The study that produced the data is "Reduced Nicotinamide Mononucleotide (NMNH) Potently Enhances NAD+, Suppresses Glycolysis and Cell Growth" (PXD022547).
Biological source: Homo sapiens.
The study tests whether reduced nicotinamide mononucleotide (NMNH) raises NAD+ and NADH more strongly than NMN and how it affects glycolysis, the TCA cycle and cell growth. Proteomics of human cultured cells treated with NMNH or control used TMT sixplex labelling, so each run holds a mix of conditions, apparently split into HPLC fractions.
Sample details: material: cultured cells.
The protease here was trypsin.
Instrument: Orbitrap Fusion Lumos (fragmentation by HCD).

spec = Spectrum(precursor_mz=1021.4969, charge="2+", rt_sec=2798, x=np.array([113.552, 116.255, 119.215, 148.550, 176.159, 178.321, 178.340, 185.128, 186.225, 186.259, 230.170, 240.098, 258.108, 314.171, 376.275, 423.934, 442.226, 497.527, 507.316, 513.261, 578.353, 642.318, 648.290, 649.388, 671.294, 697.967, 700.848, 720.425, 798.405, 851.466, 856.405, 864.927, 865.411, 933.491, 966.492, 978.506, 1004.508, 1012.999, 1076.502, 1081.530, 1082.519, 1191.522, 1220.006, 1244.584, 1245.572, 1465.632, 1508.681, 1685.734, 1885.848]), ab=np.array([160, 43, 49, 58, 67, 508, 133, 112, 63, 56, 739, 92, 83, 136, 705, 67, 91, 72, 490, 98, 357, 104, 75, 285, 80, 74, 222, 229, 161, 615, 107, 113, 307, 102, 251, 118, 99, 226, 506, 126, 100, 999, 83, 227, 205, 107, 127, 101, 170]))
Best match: LAEQAERYDDMAAAMK[TMT6plex], probability 0.99
Molecular formula: C83[13C]4H141N22[15N]O29S2
Mass error: -0.9 ppm
Share of listed intensity explained: 68%
Backbone bonds with an ion: 14 of 15
Precursor neutral mass: 2040.979 Da
Peak identities:
185.128 → b2
230.170 → intact tag
240.098 → internal EQ-H2O
258.108 → internal EQ
314.171 → b3
376.275 → y1
442.226 → b4
507.316 → y2
513.261 → b5
578.353 → y3
642.318 → b6
649.388 → y4
700.848 → y10++
720.425 → y5
798.405 → b7
851.466 → y6
856.405 → y13-NH3++
864.927 → y13++
966.492 → y7
1076.502 → b9
1081.530 → y8
1191.522 → b10
1244.584 → y9